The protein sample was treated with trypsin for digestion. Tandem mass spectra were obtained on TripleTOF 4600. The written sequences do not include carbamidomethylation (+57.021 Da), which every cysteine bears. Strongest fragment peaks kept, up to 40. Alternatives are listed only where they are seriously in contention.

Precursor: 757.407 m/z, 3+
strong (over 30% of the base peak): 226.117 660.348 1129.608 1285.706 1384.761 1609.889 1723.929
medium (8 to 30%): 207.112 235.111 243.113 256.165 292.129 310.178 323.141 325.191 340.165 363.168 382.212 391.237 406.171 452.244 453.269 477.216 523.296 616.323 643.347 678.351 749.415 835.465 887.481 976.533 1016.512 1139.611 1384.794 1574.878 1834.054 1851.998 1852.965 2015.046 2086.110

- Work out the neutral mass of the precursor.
  2269.199 Da, i.e. (m/z − 1.00728) × 3.

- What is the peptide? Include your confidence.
  #1 ALAYQNPQVGVLENLHAAAYK 99%

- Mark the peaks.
  207.112 -> int. AY-28, 235.111 -> int. AY, 243.113 -> int. QN, 256.165 -> b3, 292.129 -> int. YQ, 310.178 -> y2, 325.191 -> int. PQV, 340.165 -> int. QNP, 363.168 -> int. AYQ, 382.212 -> int. PQVG, 452.244 -> y4, 523.296 -> y5, 643.347 -> y12^2+, 660.348 -> y6, 887.481 -> y8, 1016.512 -> y9, 1129.608 -> y10, 1285.706 -> y12, 1384.761 -> y13, 1609.889 -> y15, 1723.929 -> y16, 1851.998 -> y17, 2015.046 -> y18, 2086.110 -> y19

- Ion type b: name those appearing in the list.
  b3.

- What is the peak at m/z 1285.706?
  m/z 1285.706, ion y12, the last 12 residues (GVLENLHAAAYK), charge 1+.